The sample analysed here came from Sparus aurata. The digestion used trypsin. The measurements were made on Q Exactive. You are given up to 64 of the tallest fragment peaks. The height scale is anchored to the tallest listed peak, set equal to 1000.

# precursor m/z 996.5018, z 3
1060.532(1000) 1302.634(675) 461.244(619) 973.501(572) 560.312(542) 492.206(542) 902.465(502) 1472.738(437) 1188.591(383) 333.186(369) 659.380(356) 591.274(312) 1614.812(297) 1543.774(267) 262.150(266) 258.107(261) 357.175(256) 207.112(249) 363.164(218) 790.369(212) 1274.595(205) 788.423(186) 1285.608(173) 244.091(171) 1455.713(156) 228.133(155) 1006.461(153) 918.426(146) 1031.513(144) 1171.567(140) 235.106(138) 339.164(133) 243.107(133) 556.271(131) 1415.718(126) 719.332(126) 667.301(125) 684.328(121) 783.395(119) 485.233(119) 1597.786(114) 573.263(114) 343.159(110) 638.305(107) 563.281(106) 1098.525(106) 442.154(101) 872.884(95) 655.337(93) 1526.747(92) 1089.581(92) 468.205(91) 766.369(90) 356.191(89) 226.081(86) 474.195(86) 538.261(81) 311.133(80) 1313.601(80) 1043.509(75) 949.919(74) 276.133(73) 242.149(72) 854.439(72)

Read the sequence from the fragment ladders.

The 3+ precursor at m/z 996.5018 corresponds to a neutral mass of 2986.484 Da.

y series read C-terminus first; origin at water plus a proton (19.018):
y2 262.150: +243.132 = a gap, perhaps D + K, or R + S
y3 333.186: +71.036 = A
y4 461.244: +128.058 = Q
y5 560.312: +99.068 = V
y6 659.380: +99.068 = V
y7 788.423: +129.043 = E
y8 902.465: +114.042 = N
y9 973.501: +71.036 = A
y10 1060.532: +87.031 = S
y11 1188.591: +128.059 = Q
y12 1302.634: +114.043 = N
y13 1415.718: +113.084 = L/I
y14 1472.738: +57.020 = G
y15 1543.774: +71.036 = A
y16 1614.812: +71.038 = A
Whole peptide (MH+) minus the last y ion: 1372.68 = a stretch that the mass alone does not identify

Beginning at a proton (1.007), read the b ions from the N-terminus:
b2 235.106: +234.099 = a gap, perhaps A + Y, or F + S, or H + P
b3 363.164: +128.058 = Q
b4 492.206: +129.042 = E
b5 591.274: +99.068 = V
b6 719.332: +128.058 = Q
b7 790.369: +71.037 = A
b8 918.426: +128.057 = Q
b9 1031.513: +113.087 = L/I
b11 1274.595: +243.082 = a gap, perhaps D + Q, or E + N, or G + W

Given the precursor mass, the b ion at 1274.595 and the y ion at 1614.812 break bonds that are 99.09 apart: V

Reading, N- to C-terminus: [gap 234.099]QEVQAQL[gap 243.082]VAAGLNQSANEVVQA[gap 243.132] (unresolved stretches are given as masses). Mass does not tell L from I, so L stands for either.

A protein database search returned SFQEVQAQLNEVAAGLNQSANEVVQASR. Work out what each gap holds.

234.099 Da is SF, whose residues add up to 234.100.
243.082 Da is NE, whose residues add up to 243.086.
243.132 Da is SR, whose residues add up to 243.133.
Its calculated mass is 2986.474 Da, and the precursor gives 2986.484.

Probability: 0.99
Fragment matches: 262.150 y2 | 333.186 y3 | 461.244 y4 | 560.312 y5 | 659.380 y6 | 788.423 y7 | 902.465 y8 | 973.501 y9 | 1060.532 y10 | 1188.591 y11 | 1302.634 y12 | 1415.718 y13 | 1472.738 y14 | 1543.774 y15 | 1614.812 y16 | 235.106 b2 | 363.164 b3 | 492.206 b4 | 591.274 b5 | 719.332 b6 | 790.369 b7 | 918.426 b8 | 1031.513 b9 | 1274.595 b11 | 1043.509 y10-NH3 | 1171.567 y11-NH3 | 1285.608 y12-NH3 | 1455.713 y14-NH3 | 1526.747 y15-NH3 | 1597.786 y16-NH3 | 474.195 b4-H2O | 573.263 b5-H2O | 207.112 a2 | 563.281 a5 | 226.081 internal-NE-H2O | 228.133 internal-VQ | 242.149 internal-QL | 243.107 internal-NQ | 244.091 internal-NE | 258.107 internal-QE | 276.133 internal-FQ | 339.164 internal-QEV-H2O | 343.159 internal-NEV | 356.191 internal-QLN | 357.175 internal-QEV | 485.233 internal-QEVQ